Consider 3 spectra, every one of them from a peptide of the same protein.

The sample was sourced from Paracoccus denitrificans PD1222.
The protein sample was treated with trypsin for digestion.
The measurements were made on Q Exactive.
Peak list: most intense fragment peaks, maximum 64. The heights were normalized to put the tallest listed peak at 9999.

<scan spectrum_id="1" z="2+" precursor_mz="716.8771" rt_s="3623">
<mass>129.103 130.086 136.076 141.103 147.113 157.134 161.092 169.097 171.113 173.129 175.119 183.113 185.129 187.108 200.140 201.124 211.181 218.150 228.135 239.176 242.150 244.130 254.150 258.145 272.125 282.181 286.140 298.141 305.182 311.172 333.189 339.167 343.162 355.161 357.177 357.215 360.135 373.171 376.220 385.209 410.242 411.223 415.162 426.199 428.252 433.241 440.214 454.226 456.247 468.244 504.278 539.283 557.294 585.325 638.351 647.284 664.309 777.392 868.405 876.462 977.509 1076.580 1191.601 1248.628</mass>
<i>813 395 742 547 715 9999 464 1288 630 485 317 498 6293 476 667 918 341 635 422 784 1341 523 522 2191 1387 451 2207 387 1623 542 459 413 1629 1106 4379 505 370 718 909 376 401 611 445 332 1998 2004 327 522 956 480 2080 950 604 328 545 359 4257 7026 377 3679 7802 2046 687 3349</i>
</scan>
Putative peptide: ALGDVTVLC(+57.02)AGASAK, probability 99%
Peak annotations:
y(1)-H2O	129.103
y(1)-NH3	130.086
y(1)	147.113
a(2)	157.134
internal-LG	171.113
b(2)	185.129
y(2)-H2O	200.140
y(2)-NH3	201.124
y(2)	218.150
b(3)	242.150
internal-GDV	272.125
internal-LGD	286.140
y(3)	305.182
b(4)-H2O	339.167
b(4)	357.177
internal-C(+57.02)AGA	360.135
internal-GDVT	373.171
y(4)	376.220
internal-LGDV	385.209
a(5)	428.252
y(5)	433.241
b(5)	456.247
y(6)	504.278
b(6)-H2O	539.283
b(6)	557.294
b(7)-H2O	638.351
y(7)-NH3	647.284
y(7)	664.309
y(8)	777.392
y(9)	876.462
y(10)	977.509
y(11)	1076.580
y(12)	1191.601
y(13)	1248.628

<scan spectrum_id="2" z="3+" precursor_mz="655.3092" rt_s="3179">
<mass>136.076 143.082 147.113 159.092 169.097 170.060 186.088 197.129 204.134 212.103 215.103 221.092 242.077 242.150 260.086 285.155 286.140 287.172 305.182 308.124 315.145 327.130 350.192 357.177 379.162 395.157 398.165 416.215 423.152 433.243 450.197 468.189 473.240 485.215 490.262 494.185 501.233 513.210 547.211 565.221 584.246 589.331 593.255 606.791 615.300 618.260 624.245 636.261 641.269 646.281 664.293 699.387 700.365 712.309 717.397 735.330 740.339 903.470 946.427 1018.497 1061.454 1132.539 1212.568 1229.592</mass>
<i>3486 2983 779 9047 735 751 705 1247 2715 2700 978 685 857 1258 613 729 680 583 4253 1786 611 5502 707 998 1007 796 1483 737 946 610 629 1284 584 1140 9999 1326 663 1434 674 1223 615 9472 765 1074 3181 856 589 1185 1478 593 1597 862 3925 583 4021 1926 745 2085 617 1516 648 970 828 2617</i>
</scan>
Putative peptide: AAVDSGYAPNDWQVGQTGK, probability 99%
Peak annotations:
Y immonium	136.076
b(2)	143.082
y(1)	147.113
W immonium	159.092
internal-AP	169.097
internal-GQ	186.088
y(2)	204.134
internal-PN	212.103
internal-VD	215.103
internal-GY	221.092
internal-DSG-H2O	242.077
b(3)	242.150
internal-DSG	260.086
internal-QVG	285.155
internal-AVD	286.140
y(3)-H2O	287.172
y(3)	305.182
internal-SGY	308.124
internal-WQ	315.145
internal-PND	327.130
y(7)-H2O^2	350.192
b(4)	357.177
internal-SGYA	379.162
internal-APND	398.165
y(4)-NH3	416.215
internal-DSGY	423.152
y(4)	433.243
y(5)-NH3	473.240
y(5)	490.262
b(6)	501.233
internal-PNDW	513.210
y(6)	589.331
y(11)-NH3^2	606.791
y(11)^2	615.300
internal-PNDWQ	641.269
b(7)-H2O	646.281
b(7)	664.293
y(7)-NH3	700.365
b(8)	735.330
internal-PNDWQV	740.339
y(8)	903.470
b(10)	946.427
y(9)	1018.497
b(11)	1061.454
y(10)	1132.539
y(11)-NH3	1212.568
y(11)	1229.592

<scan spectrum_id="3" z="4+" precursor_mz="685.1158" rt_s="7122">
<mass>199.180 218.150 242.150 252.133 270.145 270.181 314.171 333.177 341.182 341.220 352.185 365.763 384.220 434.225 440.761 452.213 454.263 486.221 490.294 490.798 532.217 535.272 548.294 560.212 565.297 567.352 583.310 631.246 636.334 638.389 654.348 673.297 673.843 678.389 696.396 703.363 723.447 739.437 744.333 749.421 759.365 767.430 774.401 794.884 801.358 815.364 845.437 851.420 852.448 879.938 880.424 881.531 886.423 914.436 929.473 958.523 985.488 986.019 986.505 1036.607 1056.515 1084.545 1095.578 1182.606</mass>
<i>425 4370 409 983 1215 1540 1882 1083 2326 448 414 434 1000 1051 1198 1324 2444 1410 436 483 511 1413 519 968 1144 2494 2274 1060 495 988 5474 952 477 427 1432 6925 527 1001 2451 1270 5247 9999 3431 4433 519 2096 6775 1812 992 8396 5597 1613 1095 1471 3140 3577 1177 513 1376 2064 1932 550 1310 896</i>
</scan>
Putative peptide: LAEPTAALIVGLAGDYSHIAAPATTDAK, probability 99%
Peak annotations:
y(2)	218.150
internal-GLA	242.150
internal-PTA-H2O	252.133
internal-PTA	270.145
internal-IVG	270.181
b(3)	314.171
y(3)	333.177
internal-PTAA	341.182
internal-VGLA	341.220
y(7)^2	352.185
y(4)	434.225
internal-PTAAL	454.263
internal-PATTD	486.221
y(5)	535.272
y(11)^2	548.294
b(6)-H2O	565.297
internal-PTAALI	567.352
b(6)	583.310
b(7)-H2O	636.334
b(7)	654.348
y(7)	703.363
a(8)	739.437
b(8)-H2O	749.421
y(15)^2	759.365
b(8)	767.430
y(8)	774.401
y(16)^2	794.884
y(9)	845.437
y(17)^2	851.420
y(18)^2	879.938
y(19)^2	929.473
y(10)	958.523
y(20)^2	986.019
b(11)	1036.607
y(11)	1095.578
y(12)	1182.606

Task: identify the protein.
Electron transfer flavoprotein subunit alpha (etfA, P38974).

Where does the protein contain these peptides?
ALGDVTVLCAGASAK (28-42), LAEPTAALIVGLAGDYSHIAAPATTDAK (69-96), AAVDSGYAPNDWQVGQTGK (228-246).

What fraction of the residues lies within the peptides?
20% (62 of 308 residues).